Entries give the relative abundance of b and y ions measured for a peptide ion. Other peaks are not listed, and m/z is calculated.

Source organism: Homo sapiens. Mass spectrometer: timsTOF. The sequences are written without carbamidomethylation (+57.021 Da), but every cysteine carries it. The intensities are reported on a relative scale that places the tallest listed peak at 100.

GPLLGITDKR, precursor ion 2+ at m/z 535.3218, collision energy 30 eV
689.3940 [100] "y6"
802.4781 [89] "y7"
632.3726 [71] "y5"
438.2711 [70] "b5"
767.4298 [64] "b8"
551.3552 [45] "b6"
303.2139 [40] "y2"
915.5622 [18] "y8"

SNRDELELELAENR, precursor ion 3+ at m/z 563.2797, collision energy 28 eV
489.2416 [100] "y4"
957.4636 [88] "b8"
844.3795 [65] "b7"
715.3369 [59] "b6"
602.2529 [57] "b5"
844.4523 [52] "y7"
289.1619 [51] "y2"
422.6934 [50] "b7++"
543.7567 [50] "b9++"
731.3682 [46] "y6"
602.3256 [33] "y5"
418.2045 [29] "y3"
366.1878 [29] "y6++"
1086.5062 [29] "b9"

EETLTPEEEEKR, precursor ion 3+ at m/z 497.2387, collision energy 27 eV
458.7222 [100] "y7++"
509.2460 [47] "y8++"
690.3417 [40] "y5"
916.4371 [37] "y7"
1017.4847 [25] "y8"
616.3119 [24] "y10++"
561.2991 [24] "y4"
819.3843 [20] "y6"
410.1958 [17] "y6++"
303.2139 [3] "y2"

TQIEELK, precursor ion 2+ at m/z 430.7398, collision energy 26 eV
631.3661 [100] "y5"
518.2820 [33] "y4"
230.1135 [32] "b2"
389.2395 [31] "y3"
260.1969 [29] "y2"
759.4247 [27] "y6"

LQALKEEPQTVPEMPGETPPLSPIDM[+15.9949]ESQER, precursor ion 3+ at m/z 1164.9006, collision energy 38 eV
1128.5116 [100] "y20++"
812.4512 [98] "b7"
1514.7156 [94] "y13"
1237.6787 [86] "b11"
1120.4939 [81] "y9"
909.5040 [69] "b8"
1138.6102 [59] "b10"
949.9437 [57] "y17++"

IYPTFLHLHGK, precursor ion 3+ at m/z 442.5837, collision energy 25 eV
525.2982 [100] "y9++"
591.3362 [93] "y5"
454.2773 [83] "y4"
476.7718 [82] "y8++"
851.4886 [56] "y7"
277.1547 [50] "b2"
622.3235 [45] "b5"
952.5363 [41] "y8"
1049.5891 [38] "y9"
341.1932 [35] "y3"

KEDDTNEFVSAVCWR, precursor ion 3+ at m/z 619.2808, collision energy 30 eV
778.3665 [100] "y6"
832.3319 [86] "b7"
490.2038 [78] "b8++"
620.2973 [71] "y4"
691.3345 [66] "y5"
521.2289 [63] "y3"
439.2211 [62] "y7++"
979.4003 [62] "b8"
310.6523 [58] "y4++"
1024.5033 [56] "y8"
1078.4688 [51] "b9"
589.2464 [49] "b5"
877.4349 [45] "y7"
416.6696 [44] "b7++"
703.2893 [36] "b6"
361.1983 [28] "y2"
488.1987 [26] "b4"

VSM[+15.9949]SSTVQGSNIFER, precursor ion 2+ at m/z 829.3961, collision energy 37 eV
421.1751 [100] "b4"
708.3232 [97] "b7"
950.4690 [93] "y8"
451.2299 [90] "y3"
678.3569 [89] "y5"
304.1616 [82] "y2"
1237.6172 [82] "y11"
508.2072 [76] "b5"
1207.5624 [75] "b12"
1150.5851 [72] "y10"
1558.7166 [72] "y14"
893.4033 [71] "b9"
836.3818 [66] "b8"
822.4105 [61] "y7"
1324.6492 [59] "y12"
765.3890 [56] "y6"
1049.5375 [53] "y9"
609.2549 [47] "b6"
1094.4783 [27] "b11"

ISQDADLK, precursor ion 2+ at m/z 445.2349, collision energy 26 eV
776.3785 [100] "y7"
375.2238 [94] "y3"
689.3464 [48] "y6"
446.2609 [32] "y4"
561.2878 [28] "y5"
630.2729 [25] "b6"

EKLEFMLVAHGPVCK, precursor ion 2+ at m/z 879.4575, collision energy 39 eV
1258.6436 [100] "y11"
371.2289 [67] "b3"
768.3821 [64] "y7"
1387.6860 [64] "y12"
406.2119 [63] "y3"
1111.5751 [63] "y10"
867.4506 [58] "y8"
560.2861 [57] "y5"
1198.6289 [45] "b10"
990.5328 [41] "b8"
503.2646 [39] "y4"
980.5346 [30] "y9"

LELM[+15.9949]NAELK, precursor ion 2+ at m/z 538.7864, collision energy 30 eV
834.4390 [100] "y7"
721.3549 [78] "y6"
260.1969 [74] "y2"
389.2395 [73] "y3"
963.4816 [44] "y8"
574.3195 [43] "y5"

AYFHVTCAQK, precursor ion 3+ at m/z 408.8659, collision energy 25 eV
506.2391 [100] "y4"
495.7449 [82] "y8++"
577.2766 [81] "y9++"
422.2107 [73] "y7++"
879.3818 [72] "b7"
843.4141 [64] "y7"
607.2868 [62] "y5"
706.3552 [56] "y6"
346.2085 [42] "y3"
719.3511 [25] "b6"

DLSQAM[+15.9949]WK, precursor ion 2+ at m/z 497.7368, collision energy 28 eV
766.3552 [100] "y6"
333.1921 [60] "y2"
679.3232 [48] "y5"
662.2814 [43] "b6"
480.2275 [34] "y3"
515.2460 [30] "b5"
551.2646 [19] "y4"